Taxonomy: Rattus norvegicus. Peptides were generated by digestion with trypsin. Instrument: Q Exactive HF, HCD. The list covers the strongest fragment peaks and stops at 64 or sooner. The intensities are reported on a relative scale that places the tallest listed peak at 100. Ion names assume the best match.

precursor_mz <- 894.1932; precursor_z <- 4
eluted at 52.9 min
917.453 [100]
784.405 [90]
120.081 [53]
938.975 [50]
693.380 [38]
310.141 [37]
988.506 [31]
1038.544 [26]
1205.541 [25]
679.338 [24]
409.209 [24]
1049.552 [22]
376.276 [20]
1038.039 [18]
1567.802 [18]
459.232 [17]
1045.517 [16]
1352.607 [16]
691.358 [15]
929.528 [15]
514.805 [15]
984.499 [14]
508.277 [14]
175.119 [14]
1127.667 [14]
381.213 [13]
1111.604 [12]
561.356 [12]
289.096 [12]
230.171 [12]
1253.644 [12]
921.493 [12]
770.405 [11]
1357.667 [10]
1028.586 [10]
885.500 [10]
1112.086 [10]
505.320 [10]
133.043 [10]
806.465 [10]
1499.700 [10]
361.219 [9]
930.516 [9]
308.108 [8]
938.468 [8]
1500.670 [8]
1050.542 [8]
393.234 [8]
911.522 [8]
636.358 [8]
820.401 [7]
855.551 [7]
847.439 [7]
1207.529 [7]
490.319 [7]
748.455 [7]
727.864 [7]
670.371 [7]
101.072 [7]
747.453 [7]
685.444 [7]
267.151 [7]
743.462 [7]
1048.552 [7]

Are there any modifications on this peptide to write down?
Yes. Reportable: a TMT 6/10/11-plex tag on the N-terminus, carbamidomethylation on C19 and carbamidomethylation on C24.

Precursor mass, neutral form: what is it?
That works out to 3572.744 Da: (m/z − 1.00728) × 4.

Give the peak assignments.
y1+ at 175.119; y3+ at 361.219; y6+ at 691.358; y7+ at 820.401; y8+ at 917.453; y8++ at 459.232; y9+ at 1045.517; y10+ at 1205.541; y11+ at 1352.607; b1+ at 393.234; b5+ at 847.439; b6+ at 984.499; b9+ at 1357.667; b9++ at 679.338; b10++ at 727.864; b11+ at 1567.802; b11++ at 784.405; b14++ at 938.975; b15++ at 988.506; b16++ at 1038.039; internal C[+57.0215]Q at 289.096; internal FC[+57.0215] at 308.108; internal PPD at 310.141; internal PPDV at 409.209; internal PPDVV at 508.277; Q immonium at 101.072; F immonium at 120.081; C(cam) immonium at 133.043; whole tag at 230.171; b16++ 13C at 1038.544

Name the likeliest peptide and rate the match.
1. [+229.1629]-YPLEDHPEFPLPPDVVFFC[+57.0215]QPEGC[+57.0215]LSVR (0.99)